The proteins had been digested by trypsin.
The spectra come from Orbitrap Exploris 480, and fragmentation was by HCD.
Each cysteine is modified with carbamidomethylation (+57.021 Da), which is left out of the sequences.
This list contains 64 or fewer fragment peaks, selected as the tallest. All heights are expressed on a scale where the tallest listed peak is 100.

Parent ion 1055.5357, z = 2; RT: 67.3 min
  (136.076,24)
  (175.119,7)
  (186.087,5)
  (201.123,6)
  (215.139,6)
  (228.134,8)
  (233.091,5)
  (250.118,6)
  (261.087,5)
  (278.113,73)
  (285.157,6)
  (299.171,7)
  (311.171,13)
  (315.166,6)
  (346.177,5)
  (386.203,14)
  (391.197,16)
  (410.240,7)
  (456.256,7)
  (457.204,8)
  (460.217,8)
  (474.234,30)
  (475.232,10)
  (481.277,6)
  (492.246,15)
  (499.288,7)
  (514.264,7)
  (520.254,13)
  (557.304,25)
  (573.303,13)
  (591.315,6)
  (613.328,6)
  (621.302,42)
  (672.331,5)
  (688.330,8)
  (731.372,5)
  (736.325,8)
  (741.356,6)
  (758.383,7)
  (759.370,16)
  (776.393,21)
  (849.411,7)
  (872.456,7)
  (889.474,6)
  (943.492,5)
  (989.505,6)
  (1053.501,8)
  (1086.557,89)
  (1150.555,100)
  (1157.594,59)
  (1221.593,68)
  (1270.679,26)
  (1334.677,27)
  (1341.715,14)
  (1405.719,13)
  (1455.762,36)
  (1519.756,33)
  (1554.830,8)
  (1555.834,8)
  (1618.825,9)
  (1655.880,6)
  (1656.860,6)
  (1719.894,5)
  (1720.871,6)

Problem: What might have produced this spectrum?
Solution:
1. YNITVNAIAPGFIDTPM[+15.9949]TR, probability 99%

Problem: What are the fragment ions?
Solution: 136.08: Y immonium; 175.12: y1; 186.09: internal NA; 201.12: internal TV; 215.14: internal IT; 228.13: internal NI; 250.12: a2; 261.09: b2-NH3; 278.11: b2; 285.16: internal VNA; 299.17: internal NAI; 315.17: internal TVN; 386.20: internal TVNA; 391.20: b3; 456.26: y4-CH4SO; 474.23: b4-H2O; 492.25: b4; 520.25: y4; 557.30: y5-CH4SO; 573.30: b5-H2O; 591.32: b5; 621.30: y5; 672.33: y6-CH4SO; 688.33: b6-NH3; 736.33: y6; 758.38: b7-H2O; 759.37: b7-NH3; 776.39: b7; 849.41: y7; 872.46: b8-NH3; 889.47: b8; 943.49: b9-NH3; 989.51: y9-CH4SO; 1053.50: y9; 1086.56: y10-CH4SO; 1150.56: y10; 1157.59: y11-CH4SO; 1221.59: y11; 1270.68: y12-CH4SO; 1334.68: y12; 1341.72: y13-CH4SO; 1405.72: y13; 1455.76: y14-CH4SO; 1519.76: y14; 1554.83: y15-CH4SO; 1555.83: y15-CH4SO isotope; 1618.83: y15; 1655.88: y16-CH4SO